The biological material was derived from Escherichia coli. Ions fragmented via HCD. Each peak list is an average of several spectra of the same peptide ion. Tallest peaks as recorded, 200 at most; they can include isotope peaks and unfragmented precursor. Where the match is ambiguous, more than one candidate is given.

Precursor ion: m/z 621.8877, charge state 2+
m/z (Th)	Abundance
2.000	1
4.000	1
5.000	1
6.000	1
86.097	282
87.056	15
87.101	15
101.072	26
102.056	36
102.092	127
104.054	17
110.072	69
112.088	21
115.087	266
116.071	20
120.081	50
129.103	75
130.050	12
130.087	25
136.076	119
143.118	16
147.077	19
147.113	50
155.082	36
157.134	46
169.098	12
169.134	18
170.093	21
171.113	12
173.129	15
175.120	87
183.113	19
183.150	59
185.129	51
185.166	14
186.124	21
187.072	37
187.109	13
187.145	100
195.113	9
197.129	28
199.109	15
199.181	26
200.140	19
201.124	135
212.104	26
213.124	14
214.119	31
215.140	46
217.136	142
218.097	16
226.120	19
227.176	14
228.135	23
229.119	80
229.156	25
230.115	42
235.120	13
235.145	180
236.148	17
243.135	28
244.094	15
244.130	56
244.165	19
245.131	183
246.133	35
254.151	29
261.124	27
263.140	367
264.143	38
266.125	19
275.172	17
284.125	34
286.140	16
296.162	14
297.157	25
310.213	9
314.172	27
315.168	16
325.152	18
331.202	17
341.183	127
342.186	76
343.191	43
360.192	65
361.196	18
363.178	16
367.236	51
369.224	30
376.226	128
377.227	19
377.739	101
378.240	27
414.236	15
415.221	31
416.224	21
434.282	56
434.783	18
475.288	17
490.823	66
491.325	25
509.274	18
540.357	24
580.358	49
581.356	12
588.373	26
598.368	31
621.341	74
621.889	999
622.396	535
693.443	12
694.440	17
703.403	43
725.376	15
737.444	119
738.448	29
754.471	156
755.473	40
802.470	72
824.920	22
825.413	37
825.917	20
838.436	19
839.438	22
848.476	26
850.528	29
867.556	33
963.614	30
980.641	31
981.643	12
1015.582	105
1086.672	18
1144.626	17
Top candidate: YVILPLVNRR 0.99
Share of listed intensity explained: 53%
Peak labels: 175.12 y1, 754.47 y6, 377.74 y6(2+), 867.56 y7, 434.28 y7(2+), 980.64 y8, 490.82 y8(2+), 540.36 y9(2+), 263.14 b2, 376.23 b3, 737.44 y6-NH3, 369.22 y6-NH3(2+), 850.53 y7-NH3, 963.61 y8-NH3, 245.13 b2-H2O, 235.15 a2, 621.89 precursor(2+), 310.21 int. PLV, 580.36 int. PLVNR, 86.10 imm L/I, 87.06 imm N, 112.09 imm R-NH3, 136.08 imm Y, 87.10 imm L/I M+1, 236.15 a2 M+1, 246.13 b2-H2O M+1, 264.14 b2 M+1, 377.23 b3 M+1, 378.24 y6(2+) M+1, 434.78 y7(2+) M+1, 491.33 y8(2+) M+1, 581.36 int. PLVNR M+1, 622.40 precursor(2+) M+1, 738.45 y6-NH3 M+1, 755.47 y6 M+1, 981.64 y8 M+1